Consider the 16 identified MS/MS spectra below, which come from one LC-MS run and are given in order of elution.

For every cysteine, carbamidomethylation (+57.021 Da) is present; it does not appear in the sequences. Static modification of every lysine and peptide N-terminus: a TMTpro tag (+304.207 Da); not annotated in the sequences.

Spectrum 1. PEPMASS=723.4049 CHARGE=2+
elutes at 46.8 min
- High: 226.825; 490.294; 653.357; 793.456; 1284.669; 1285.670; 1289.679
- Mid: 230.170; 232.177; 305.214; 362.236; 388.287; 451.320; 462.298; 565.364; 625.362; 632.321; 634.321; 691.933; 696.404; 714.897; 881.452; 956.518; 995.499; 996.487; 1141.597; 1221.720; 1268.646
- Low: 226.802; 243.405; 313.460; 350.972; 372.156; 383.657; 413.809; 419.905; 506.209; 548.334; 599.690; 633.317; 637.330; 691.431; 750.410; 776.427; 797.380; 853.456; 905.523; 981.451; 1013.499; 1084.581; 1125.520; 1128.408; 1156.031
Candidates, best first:
1. GQYPMNK, 0.99
Peak annotations: tag ion 305.214, b1 362.236, y1 451.320, a2 462.298, b2 490.294, int YPMN 506.209, y2-NH3 548.334, y2 565.364, a3 625.362, b3 653.357, y3 696.404, precursor-NH3++ 714.897, b4 750.410, y4-NH3 776.427, y4 793.456, a5 853.456, b5 881.452, y5 956.518, b6 995.499, y6 1084.581

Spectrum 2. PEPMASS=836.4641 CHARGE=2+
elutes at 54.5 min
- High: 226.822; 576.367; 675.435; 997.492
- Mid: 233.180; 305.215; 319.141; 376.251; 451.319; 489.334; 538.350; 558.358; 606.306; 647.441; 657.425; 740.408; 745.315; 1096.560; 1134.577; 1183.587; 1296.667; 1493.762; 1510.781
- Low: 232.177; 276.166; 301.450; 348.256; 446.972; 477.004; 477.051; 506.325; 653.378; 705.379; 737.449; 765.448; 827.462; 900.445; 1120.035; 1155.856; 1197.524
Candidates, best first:
1. ALSVPCSDSK, 0.99
Peak annotations: tag ion 305.215, a1 348.256, b1 376.251, y1 451.319, b2 489.334, y2 538.350, b3-H2O 558.358, b3 576.367, a4 647.441, y3 653.378, b4-H2O 657.425, b4 675.435, y4 740.408, precursor-H2O++ 827.462, y5 900.445, y6 997.492, y7 1096.560, b8 1134.577, y8 1183.587, y9 1296.667

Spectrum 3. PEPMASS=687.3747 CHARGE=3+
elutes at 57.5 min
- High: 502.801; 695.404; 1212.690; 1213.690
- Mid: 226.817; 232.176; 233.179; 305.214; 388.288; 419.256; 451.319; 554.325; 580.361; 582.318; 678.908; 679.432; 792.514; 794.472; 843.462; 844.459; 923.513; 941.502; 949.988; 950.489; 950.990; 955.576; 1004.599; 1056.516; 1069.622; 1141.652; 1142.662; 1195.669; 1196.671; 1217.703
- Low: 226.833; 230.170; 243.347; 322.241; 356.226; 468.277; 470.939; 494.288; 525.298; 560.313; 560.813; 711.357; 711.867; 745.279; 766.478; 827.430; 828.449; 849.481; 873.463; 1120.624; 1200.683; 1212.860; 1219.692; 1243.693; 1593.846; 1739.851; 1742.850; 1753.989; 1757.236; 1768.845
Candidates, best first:
1. YGISTDDPNKWR, 0.90
Peak annotations: tag ion 305.214, b1 468.277, y5-NH3++ 494.288, y5++ 502.801, b2 525.298, y6++ 560.313, y6++ isotope 560.813, y9++ 711.867, y5 1004.599, b7 1056.516

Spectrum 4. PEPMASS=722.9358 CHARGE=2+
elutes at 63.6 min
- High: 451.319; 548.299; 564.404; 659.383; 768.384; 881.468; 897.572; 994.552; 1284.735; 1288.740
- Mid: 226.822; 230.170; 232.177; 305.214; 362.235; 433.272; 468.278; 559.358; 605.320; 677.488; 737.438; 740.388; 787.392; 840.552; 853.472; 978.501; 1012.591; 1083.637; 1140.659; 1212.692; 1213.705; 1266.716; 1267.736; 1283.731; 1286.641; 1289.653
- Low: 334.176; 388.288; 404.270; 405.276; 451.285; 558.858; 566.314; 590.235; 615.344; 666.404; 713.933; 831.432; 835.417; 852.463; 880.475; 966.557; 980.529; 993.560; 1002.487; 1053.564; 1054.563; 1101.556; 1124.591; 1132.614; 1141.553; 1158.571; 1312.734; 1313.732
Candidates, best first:
1. GADGYLLK, 0.99
Peak annotations: tag ion 305.214, int GYL 334.176, b1 362.235, a2 405.276, b2 433.272, y1 451.319, b3 548.299, y2 564.404, b4 605.320, y3 677.488, precursor-H2O++ 713.933, a5 740.388, b5 768.384, y4 840.552, a6 853.472, b6 881.468, y5 897.572, a7 966.557, b7 994.552, y6 1012.591, y7 1083.637
Likely also present: YFGDGTGVGLR, 2+, precursor 723.39. Ions: b2 615.344, y7 659.383, b4 787.392, y9 831.432, y10 978.501, b7 1002.487, b8 1101.556, b9 1158.571

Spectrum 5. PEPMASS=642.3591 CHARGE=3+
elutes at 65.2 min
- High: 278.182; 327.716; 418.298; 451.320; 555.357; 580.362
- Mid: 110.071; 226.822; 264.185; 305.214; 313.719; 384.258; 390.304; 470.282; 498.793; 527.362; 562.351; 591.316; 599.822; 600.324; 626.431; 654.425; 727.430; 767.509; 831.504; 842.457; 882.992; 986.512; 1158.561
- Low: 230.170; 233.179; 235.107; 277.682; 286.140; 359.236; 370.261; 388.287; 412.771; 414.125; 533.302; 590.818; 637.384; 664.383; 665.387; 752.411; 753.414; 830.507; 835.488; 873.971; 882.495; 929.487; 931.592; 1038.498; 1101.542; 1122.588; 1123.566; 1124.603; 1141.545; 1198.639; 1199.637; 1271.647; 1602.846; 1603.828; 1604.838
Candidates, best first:
1. LHVLGDGSDFEK, 0.99
Peak annotations: imm H 110.071, b2++ 278.182, int LGD 286.140, tag ion 305.214, b3++ 327.716, b4++ 384.258, a1 390.304, b5++ 412.771, b1 418.298, y1 451.320, b6++ 470.282, b7++ 498.793, a2 527.362, b8-H2O++ 533.302, b2 555.357, y2-H2O 562.351, y2 580.362, b9-H2O++ 590.818, b9-H2O++ isotope 591.316, b9++ 599.822, b9++ isotope 600.324, a3 626.431, b3 654.425, y3 727.430, b4 767.509, y4 842.457, y5 929.487, y6 986.512, y7 1101.542, y8 1158.561, b9 1198.639, b9 isotope 1199.637, y9 1271.647

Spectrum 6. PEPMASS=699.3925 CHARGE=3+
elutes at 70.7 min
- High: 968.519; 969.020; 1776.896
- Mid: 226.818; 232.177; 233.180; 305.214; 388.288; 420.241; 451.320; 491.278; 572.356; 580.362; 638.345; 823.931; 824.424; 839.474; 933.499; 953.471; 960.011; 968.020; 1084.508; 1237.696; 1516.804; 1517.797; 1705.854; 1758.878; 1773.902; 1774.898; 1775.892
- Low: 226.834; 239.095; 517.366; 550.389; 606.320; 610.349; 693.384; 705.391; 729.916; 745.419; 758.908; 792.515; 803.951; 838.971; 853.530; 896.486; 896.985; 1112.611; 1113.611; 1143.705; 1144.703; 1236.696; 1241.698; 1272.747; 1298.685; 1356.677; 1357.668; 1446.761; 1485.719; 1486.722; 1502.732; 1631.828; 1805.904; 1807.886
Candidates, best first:
1. DAFWEMKEK, 0.99
Peak annotations: tag ion 305.214, b1 420.241, y1 451.320, b2 491.278, y4++ 572.356, y2 580.362, a3 610.349, b3 638.345, precursor-H2O+++ 693.384, y6++ 729.916, b7++ 758.908, b4 824.424, y8++ 838.971, y8++ isotope 839.474, b5 953.471, b6 1084.508, y4 1143.705, y4 isotope 1144.703, y5 1272.747, b7 1516.804, b7 isotope 1517.797

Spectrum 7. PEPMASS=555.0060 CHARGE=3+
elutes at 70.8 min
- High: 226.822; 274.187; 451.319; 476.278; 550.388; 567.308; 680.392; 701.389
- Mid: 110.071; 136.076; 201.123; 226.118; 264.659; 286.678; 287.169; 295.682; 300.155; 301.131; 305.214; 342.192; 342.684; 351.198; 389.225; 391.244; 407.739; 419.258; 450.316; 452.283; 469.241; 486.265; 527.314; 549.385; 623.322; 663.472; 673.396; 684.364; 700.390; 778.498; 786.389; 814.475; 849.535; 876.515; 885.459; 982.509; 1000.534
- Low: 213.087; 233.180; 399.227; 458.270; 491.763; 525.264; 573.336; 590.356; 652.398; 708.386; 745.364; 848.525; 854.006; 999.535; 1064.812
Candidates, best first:
1. NGPQLADLVK, 0.99
Peak annotations: int LAD 300.155, tag ion 305.214, b1 419.258, y1 451.319, b2-H2O 458.270, b2 476.278, int PQLAD 525.264, y2 550.388, b3 573.336, y3 663.472, a4 673.396, b4-NH3 684.364, b4 701.389, y4 778.498, b5 814.475, y5 849.535, b7 1000.534
Likely also present: FDIPVYHPDVR, 3+, precursor 554.64. Ions: y2 274.187, y4 486.265, b2 567.308, y5 623.322, b3 680.392, y6 786.389, b5 876.515, y7 885.459, y8 982.509

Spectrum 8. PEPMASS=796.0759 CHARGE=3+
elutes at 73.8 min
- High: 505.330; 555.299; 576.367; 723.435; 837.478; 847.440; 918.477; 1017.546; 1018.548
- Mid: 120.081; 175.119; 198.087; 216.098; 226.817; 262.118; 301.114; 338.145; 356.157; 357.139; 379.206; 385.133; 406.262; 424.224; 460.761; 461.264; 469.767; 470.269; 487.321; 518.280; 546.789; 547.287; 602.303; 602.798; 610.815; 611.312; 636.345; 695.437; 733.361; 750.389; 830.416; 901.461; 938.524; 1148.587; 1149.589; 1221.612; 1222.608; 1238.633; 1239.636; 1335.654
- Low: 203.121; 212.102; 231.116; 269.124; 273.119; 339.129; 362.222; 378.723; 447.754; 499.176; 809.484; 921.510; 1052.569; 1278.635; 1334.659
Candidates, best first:
1. TVAFNTNGEMVAPNGSIGFR, 0.99
Peak annotations: imm F 120.081, y1 175.119, int NT-H2O 198.087, int MV-CO 203.121, int PN 212.102, int NT 216.098, int MV 231.116, int FN 262.118, int PNG 269.124, int TNG 273.119, int NGE 301.114, int PNGS 356.157, y3 379.206, b1 406.262, y8++ 424.224, b2-H2O 487.321, b2 505.330, b3 576.367, y6 636.345, a4 695.437, b4 723.435, y7-NH3 733.361, y7 750.389, a5 809.484, y8-NH3 830.416, b5 837.478, y8 847.440, y9 918.477, b6 938.524, y10 1017.546, y10 isotope 1018.548, b7 1052.569, y11 1148.587, b9-NH3 1221.612, b9-NH3 isotope 1222.608, b9 1238.633, b9 isotope 1239.636, y13 1334.659, y13 isotope 1335.654

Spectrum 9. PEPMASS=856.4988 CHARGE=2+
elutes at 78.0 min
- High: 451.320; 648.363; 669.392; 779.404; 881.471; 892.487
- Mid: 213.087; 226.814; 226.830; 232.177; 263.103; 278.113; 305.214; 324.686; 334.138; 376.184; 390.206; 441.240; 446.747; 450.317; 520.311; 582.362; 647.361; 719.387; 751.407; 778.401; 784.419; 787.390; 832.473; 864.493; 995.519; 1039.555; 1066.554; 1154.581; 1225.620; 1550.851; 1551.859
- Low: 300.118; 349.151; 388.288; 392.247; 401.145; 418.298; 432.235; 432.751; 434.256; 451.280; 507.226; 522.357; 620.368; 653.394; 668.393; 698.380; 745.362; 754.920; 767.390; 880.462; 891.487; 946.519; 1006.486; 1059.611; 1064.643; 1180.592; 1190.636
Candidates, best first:
1. EVDALGGLMAK, 0.99
Peak annotations: tag ion 305.214, b1 434.256, y1 451.320, y2 522.357, b3 648.363, y3 653.394, b4 719.387, b5 832.473, b7 946.519, b8 1059.611, y8 1064.643, b9 1190.636

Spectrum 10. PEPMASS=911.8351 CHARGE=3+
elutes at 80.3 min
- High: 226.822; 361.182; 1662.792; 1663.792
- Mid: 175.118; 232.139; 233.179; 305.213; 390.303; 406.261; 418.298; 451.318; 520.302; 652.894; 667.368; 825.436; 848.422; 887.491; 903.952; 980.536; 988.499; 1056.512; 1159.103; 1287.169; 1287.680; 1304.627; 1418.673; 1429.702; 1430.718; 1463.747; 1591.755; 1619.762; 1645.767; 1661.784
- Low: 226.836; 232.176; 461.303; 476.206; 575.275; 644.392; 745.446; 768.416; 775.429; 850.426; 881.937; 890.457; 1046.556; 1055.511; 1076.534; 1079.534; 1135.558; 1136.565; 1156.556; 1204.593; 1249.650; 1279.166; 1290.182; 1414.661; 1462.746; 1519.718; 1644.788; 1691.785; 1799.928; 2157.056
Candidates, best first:
1. LPEMPKPQQLDTEMAQLR, 0.90
Peak annotations: y1 175.118, tag ion 305.213, a1 390.303, b1 418.298, b3 644.392, b6++ 652.894, b4 775.429, y7 848.422, y9 1076.534, y10 1204.593, y12 1429.702
Likely also present: TNFTGYFLVDEGR, 2+, precursor 911.97. Ions: y2 232.139, y3 361.182, y4 476.206, b2 520.302, y5 575.275, b3 667.368, b4 768.416, b5 825.436, b6 988.499, y9 1055.511, y10 1156.556, b10 1462.746

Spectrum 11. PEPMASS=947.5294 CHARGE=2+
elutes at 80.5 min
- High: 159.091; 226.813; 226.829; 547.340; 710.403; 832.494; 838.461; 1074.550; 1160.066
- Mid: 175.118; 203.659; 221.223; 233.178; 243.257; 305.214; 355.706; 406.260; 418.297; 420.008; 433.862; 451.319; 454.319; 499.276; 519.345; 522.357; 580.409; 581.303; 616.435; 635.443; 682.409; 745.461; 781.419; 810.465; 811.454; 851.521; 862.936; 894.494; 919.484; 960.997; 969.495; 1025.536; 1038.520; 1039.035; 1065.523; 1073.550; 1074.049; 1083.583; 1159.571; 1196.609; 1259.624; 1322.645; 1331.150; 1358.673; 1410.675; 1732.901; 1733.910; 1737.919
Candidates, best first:
1. TIYEMTSELAK, 0.90
Peak annotations: tag ion 305.214, b1 406.260, y1 451.319, b2 519.345, y2 522.357, y3 635.443, b3 682.409, b4 811.454, y5 851.521, b6-H2O 1025.536, y7 1083.583, b8 1259.624, y9-NH3 1358.673
Likely also present: LEYQWTNNIGDAHTIGTRPDNGMLSLGVSYR, 4+, precursor 946.48. Ions: y1 175.118, b2 547.340, y5 581.303, b3 710.403, y7 781.419, b4 838.461, y11 1196.609

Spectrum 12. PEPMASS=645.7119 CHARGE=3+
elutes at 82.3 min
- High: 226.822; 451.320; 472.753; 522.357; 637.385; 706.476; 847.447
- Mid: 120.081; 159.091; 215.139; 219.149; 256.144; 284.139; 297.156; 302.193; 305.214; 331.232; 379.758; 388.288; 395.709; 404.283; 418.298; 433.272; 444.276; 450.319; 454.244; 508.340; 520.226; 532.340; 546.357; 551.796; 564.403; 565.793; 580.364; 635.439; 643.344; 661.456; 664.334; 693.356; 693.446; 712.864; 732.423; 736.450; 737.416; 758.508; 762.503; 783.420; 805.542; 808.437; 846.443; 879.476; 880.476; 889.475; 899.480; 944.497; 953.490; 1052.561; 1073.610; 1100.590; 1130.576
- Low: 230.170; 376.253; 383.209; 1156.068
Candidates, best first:
1. QLGEDPWVAIAK, 0.99
Peak annotations: imm W 159.091, tag ion 305.214, int PWV 383.209, b1 433.272, y1 451.320, int PWVA 454.244, y2 522.357, b2 546.357, y3 635.439, y4 706.476, b4 732.423, y5 805.542, b5 847.447, b6 944.497, b7 1130.576

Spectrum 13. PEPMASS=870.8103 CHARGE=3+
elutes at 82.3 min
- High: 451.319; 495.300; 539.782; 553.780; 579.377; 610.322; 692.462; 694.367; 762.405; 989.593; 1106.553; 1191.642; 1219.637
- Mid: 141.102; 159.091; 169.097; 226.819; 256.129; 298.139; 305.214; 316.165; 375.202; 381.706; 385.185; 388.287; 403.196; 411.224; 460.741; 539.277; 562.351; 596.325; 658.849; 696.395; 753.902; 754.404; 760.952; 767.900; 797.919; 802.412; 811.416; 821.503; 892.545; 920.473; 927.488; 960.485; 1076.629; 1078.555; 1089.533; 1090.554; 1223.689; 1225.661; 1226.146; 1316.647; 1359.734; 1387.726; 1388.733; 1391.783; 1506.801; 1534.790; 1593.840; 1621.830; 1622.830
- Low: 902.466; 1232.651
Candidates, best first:
1. RGEDASWLPAFSPAELQK, 0.99
Peak annotations: int PA-CO 141.102, imm W 159.091, int PA 169.097, int SPA 256.129, int PAE 298.139, tag ion 305.214, int PAF 316.165, b4++ 381.706, int PAFS 403.196, int PAEL 411.224, y1 451.319, b6++ 460.741, y6++ 495.300, b7++ 553.780, y2-NH3 562.351, y2 579.377, b8++ 610.322, b9++ 658.849, y3 692.462, b10++ 694.367, y10++ 696.395, b4 762.405, b11++ 767.900, b12-H2O++ 802.412, b12++ 811.416, y4 821.503, y5 892.545, b6-H2O 902.466, b6 920.473, y6 989.593, y7 1076.629, a7 1078.555, b7-NH3 1089.533, b7 1106.553, a8 1191.642, b8 1219.637, y8 1223.689, a10 1359.734, b10 1387.726, b10 isotope 1388.733, y10 1391.783, a11 1506.801, b11 1534.790, a12 1593.840, b12 1621.830, b12 isotope 1622.830

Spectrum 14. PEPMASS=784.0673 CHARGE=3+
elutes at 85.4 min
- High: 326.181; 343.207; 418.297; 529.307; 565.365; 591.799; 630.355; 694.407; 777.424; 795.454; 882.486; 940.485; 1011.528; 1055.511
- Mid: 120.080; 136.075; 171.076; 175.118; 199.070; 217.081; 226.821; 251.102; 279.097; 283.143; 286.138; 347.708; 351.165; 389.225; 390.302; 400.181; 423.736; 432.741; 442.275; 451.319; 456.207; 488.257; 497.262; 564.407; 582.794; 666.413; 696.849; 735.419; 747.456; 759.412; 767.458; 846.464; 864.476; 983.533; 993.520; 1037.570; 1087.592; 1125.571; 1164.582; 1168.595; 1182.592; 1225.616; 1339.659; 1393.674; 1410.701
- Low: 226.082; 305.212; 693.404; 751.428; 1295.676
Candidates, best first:
1. LFETSENGLDYFTSVPAR, 0.99
Peak annotations: imm F 120.080, imm Y 136.075, y1 175.118, int SE-H2O 199.070, int SE 217.081, int DY-CO 251.102, int DY 279.097, int GLD 286.138, tag ion 305.212, y3-NH3 326.181, y3 343.207, a1 390.302, int NGLD 400.181, b1 418.297, y4 442.275, y5 529.307, b2 565.365, y6 630.355, a3 666.413, b3 694.407, y7-H2O 759.412, a4 767.458, y7 777.424, b4 795.454, b5-H2O 864.476, b5 882.486, y8 940.485, a6 983.533, b6-H2O 993.520, b6 1011.528, y9 1055.511, b7 1125.571, b8-H2O 1164.582, y10 1168.595, b8 1182.592, y11 1225.616, b9 1295.676, y12 1339.659, b10-NH3 1393.674, b10 1410.701

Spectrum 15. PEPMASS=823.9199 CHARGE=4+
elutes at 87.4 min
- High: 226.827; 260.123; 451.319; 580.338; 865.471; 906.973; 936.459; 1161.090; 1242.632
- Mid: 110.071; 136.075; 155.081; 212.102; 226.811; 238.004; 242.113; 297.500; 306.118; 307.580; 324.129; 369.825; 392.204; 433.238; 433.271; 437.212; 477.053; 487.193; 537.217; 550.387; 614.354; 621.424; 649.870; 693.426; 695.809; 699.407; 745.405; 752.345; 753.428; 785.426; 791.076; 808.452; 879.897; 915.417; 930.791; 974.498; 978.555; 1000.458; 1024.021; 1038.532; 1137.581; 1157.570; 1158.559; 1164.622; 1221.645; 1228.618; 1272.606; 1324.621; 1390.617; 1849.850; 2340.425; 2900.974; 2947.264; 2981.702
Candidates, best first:
1. QFLDGIADGPVPFRYPAGDYHADLLPGS, 0.90
Peak annotations: imm H 110.071, imm Y 136.075, int GP 155.081, y3-H2O 242.113, y3 260.123, int HAD 324.129, b1 433.271, int HADL 437.212, int DYHA 487.193, b2 580.338, b3 693.426, b4 808.452, b5 865.471, b23+++ 936.459, b6 978.555, b19++ 1161.090, b8 1164.622, b9 1221.645, b20++ 1242.632

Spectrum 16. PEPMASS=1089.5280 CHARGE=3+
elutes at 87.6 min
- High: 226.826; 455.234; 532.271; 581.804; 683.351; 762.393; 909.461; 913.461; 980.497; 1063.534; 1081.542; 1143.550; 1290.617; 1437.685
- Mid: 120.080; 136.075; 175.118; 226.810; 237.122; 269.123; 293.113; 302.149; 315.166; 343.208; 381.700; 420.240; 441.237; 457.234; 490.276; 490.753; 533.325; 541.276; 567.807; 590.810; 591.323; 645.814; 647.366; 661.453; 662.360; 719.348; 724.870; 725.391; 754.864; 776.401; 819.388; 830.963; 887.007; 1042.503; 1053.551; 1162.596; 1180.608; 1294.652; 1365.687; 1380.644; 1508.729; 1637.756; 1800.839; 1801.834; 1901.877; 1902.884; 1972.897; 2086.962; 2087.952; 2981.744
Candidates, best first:
1. DLNDFATVNATYEAFFTEHNATFPAR, 0.99
Peak annotations: imm F 120.080, imm Y 136.075, y1 175.118, int YE 293.113, int TVN 315.166, y3 343.208, b1 420.240, y8++ 457.234, y4 490.276, b2 533.325, y5 591.323, y11++ 645.814, b3 647.366, y6 662.360, y12++ 719.348, y13++ 754.864, b4 762.393, y7 776.401, y14++ 819.388, b5 909.461, y8 913.461, b6 980.497, y9 1042.503, a7 1053.551, b7-H2O 1063.534, b7 1081.542, y10 1143.550, b8-H2O 1162.596, b8 1180.608, y11 1290.617, b9 1294.652, b10 1365.687, b22-NH3++ 1380.644, y12 1437.685, y13 1508.729, y14 1637.756, y15 1800.839, y15 isotope 1801.834, y16 1901.877, y16 isotope 1902.884, y17 1972.897, y18 2086.962, y18 isotope 2087.952

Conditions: enzyme=trypsin. MS used: Orbitrap Fusion Lumos.